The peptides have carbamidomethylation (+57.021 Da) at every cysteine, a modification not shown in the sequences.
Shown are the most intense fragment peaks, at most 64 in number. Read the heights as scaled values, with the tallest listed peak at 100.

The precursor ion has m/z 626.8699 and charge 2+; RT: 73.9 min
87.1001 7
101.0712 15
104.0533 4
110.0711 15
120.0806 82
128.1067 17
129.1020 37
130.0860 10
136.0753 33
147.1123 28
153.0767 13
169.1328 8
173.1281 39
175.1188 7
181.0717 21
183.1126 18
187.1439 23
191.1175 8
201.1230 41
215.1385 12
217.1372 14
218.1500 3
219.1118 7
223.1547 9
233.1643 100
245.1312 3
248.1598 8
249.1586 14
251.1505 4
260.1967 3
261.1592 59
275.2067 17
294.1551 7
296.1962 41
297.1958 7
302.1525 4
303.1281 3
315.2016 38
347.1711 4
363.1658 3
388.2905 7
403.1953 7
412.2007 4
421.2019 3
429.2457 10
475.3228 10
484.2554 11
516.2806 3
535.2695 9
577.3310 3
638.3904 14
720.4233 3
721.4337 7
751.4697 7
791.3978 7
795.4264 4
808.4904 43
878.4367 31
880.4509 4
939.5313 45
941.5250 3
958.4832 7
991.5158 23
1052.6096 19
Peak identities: {"y1": 147.11, "y2": 275.21, "y3": 388.29, "y4": 475.32, "y5": 638.39, "y6": 751.47, "y7": 808.49, "y8": 939.53, "y9": 1052.61, "y10++": 577.33, "b2": 201.12, "y1-H2O": 129.10, "y1-NH3": 130.09, "b2-H2O": 183.11, "b3-H2O": 296.20, "b5-H2O": 484.26, "a2": 173.13, "int. IMG": 302.15, "imm(M)": 104.05, "imm(Y)": 136.08}
Putative peptide: VTIMGIYSIKK, probability 0.99
PTMs: none
Monoisotopic mass: 1251.7261 Da
Precursor mass error: -0.7 ppm
Intensity explained: 40%
Backbone bonds with an ion: 10 of 10
Protein's organism: Homo sapiens

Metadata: The material is from Homo sapiens. Sample details: material: cultured cells; fraction: HILIC fraction 11. Digestion protease: trypsin. Ion dissociation was performed by HCD.